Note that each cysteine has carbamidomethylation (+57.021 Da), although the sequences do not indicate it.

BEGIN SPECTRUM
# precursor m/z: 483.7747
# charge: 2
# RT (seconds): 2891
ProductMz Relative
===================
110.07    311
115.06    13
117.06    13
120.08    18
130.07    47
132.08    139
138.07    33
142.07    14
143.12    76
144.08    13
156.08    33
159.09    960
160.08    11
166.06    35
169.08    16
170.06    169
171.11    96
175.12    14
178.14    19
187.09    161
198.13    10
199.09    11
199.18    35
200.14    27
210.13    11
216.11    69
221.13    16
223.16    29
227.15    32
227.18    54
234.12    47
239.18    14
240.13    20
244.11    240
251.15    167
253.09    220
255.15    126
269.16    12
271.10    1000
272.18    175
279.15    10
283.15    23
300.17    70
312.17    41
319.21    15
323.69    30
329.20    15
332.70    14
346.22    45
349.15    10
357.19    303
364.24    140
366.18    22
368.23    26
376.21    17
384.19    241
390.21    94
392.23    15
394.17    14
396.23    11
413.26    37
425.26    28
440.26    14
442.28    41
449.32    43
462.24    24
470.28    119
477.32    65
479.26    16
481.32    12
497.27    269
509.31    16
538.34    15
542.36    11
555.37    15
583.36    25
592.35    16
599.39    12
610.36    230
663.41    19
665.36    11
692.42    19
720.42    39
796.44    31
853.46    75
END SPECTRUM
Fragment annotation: 271.10 is y2 +HD | 384.19 is y3 +I | 497.27 is y4 +L | 610.36 is y5 +I | 796.44 is y6 +W | 853.46 is y7 +G | 171.11 is b2 +LG | 357.19 is b3 +W | 470.28 is b4 +I | 583.36 is b5 +L | 253.09 is y2-H2O | 366.18 is y3-H2O | 479.26 is y4-H2O | 240.13 is y4-H2O^2 | 592.35 is y5-H2O | 143.12 is a2 | 329.20 is a3 | 442.28 is a4 | 555.37 is a5 | 199.18 is internal IL-CO | 216.11 is internal GW-CO | 223.16 is internal IH-CO | 227.18 is internal IL | 244.11 is internal GW | 251.15 is internal IH | 272.18 is internal WI-CO | 300.17 is internal WI | 364.24 is internal LIH | 413.26 is internal WIL | 477.32 is internal ILIH | 110.07 is immonium H | 159.09 is immonium W
Plausible peptides:
#1 LGWILIHD 0.99
PTMs: none
Elemental formula: C47H71N11O11
Organism: Homo sapiens
Measured neutral mass: 965.535 Da
Stretches of unproven order: H7-D8

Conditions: The sample under study is from Homo sapiens. Fragmentation method: HCD.